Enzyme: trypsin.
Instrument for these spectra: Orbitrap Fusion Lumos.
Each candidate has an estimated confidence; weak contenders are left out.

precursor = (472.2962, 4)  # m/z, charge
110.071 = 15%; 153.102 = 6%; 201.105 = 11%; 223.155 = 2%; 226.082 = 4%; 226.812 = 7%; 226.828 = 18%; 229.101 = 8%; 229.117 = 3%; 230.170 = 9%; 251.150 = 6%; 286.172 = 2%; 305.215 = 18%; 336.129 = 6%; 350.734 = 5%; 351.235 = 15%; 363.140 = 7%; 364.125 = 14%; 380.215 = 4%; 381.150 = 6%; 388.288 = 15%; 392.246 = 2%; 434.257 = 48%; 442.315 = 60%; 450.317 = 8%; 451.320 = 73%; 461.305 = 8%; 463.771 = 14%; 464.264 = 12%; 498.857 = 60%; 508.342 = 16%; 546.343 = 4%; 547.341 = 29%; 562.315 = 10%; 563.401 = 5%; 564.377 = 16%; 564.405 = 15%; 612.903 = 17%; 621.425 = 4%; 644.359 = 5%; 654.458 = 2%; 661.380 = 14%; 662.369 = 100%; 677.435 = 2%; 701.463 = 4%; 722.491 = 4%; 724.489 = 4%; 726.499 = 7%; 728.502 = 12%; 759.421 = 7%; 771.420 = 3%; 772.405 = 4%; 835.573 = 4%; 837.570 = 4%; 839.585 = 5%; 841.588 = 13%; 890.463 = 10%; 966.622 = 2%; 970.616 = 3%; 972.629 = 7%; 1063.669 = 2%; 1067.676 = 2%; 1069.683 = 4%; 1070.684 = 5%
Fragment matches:
201.11,int(PM-CO)
229.10,int(PM)
229.12,int(LD)
305.22,intact tag
434.26,b1
442.32,y2++
451.32,y1
498.86,y3++
547.34,b2
564.38,y4++
612.90,y5++
644.36,b3-H2O
662.37,b3
677.44,int(MIK(tmtpro))
759.42,b4
890.46,b5
Proposed sequence: (tmtpro)-ELDPMIK(tmtpro)K(tmtpro) [50%]; (tmtpro)-ELDPMLK(tmtpro)K(tmtpro) [50%]
The sequence fits with Ile and with Leu.
Measured neutral mass: 1885.156 Da